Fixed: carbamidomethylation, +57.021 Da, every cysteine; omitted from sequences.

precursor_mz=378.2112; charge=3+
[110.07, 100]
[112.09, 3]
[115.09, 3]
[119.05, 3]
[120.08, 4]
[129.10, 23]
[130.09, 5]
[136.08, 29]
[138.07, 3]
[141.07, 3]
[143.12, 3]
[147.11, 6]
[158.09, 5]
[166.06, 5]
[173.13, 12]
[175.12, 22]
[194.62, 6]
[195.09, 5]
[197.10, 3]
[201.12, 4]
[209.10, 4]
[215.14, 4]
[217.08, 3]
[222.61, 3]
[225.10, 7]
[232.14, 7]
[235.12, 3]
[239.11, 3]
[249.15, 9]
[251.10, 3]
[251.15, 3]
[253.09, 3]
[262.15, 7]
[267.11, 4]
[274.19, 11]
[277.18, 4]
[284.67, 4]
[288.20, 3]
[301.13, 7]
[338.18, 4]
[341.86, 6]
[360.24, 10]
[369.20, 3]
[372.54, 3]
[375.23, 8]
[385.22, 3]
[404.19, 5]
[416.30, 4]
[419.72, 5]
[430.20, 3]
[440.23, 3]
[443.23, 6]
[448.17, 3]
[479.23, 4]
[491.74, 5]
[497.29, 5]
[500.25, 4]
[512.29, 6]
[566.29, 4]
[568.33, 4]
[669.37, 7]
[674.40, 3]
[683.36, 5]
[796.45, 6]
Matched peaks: 147.11 is y1 +K, 416.30 is y3 +LR, 277.18 is y4++ +H, 267.11 is b2 +HE, 129.10 is y1-H2O, 130.09 is y1-NH3, 239.11 is a2, 372.54 is parent-NH3+++, 110.07 is imm H, 112.09 is imm R-NH3
Top hit: HEIEAHLRK
Confidence: low, 55%
Competing matches: -
Measured neutral mass: 1131.612 Da

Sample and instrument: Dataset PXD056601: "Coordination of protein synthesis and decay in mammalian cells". Sample organism: Mus musculus. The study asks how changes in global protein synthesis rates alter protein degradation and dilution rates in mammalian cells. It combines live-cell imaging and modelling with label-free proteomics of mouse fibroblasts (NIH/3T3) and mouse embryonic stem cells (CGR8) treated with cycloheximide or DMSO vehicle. Enzymatic digestion was performed using trypsin. Instrument: Orbitrap Exploris 480 (fragmentation by HCD).